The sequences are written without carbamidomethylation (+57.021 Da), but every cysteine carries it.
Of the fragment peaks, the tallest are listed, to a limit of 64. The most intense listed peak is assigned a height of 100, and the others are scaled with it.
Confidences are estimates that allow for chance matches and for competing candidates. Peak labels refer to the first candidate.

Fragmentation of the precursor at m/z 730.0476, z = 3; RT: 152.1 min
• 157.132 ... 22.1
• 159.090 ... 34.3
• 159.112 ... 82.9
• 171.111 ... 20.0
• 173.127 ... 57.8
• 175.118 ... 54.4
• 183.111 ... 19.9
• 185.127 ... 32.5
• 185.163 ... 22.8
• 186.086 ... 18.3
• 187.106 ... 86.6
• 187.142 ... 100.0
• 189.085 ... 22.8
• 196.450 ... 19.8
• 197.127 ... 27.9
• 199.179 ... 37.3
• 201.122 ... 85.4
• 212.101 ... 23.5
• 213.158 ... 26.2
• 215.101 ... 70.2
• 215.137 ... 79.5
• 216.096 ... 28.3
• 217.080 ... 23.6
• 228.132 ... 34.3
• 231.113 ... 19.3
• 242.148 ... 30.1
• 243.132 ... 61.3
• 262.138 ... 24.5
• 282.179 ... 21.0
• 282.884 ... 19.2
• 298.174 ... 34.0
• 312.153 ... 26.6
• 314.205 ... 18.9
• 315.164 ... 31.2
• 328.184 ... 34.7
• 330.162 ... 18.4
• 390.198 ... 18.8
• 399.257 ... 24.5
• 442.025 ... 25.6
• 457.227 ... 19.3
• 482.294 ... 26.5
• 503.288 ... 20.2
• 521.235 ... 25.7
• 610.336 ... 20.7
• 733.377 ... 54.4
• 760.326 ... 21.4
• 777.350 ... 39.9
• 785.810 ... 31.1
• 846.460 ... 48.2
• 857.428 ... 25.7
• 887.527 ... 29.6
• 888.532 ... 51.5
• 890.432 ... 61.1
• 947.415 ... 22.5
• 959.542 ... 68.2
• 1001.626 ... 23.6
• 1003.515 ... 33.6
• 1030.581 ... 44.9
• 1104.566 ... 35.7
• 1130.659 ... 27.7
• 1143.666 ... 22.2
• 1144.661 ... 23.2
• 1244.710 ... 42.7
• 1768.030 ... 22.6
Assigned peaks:
262.138,y2+ +DK
390.198,y3+ +Q
521.235,y4+ +M
777.350,y6+ +QQ
890.432,y7+ +L
1003.515,y8+ +L
1104.566,y9+ +T
187.106,b2+ +SV
315.164,b3+ +Q
857.428,b8+
760.326,y6-NH3+
159.112,a2+
312.153,internal-DLT-H2O
330.162,internal-DLT
Match: SVQDLTNVVQTLLQQMQDK [99%]
Mods: none; Formula: C92H158N26O33S; Calculated monoisotopic mass: 2187.1205 Da; Matched intensity: 23%; Neutral mass: 2187.121 Da; Residues whose order the peaks leave open: S1-V2, D4-V8, V9-Q10, D18-K19

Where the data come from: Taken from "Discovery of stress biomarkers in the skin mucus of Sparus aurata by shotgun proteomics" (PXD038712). The sample was prepared from Sparus aurata. Conditions of this sample: material: skin mucus; treatment: repeated net-handling. Peptides were generated by digestion with trypsin. The data come from Q Exactive.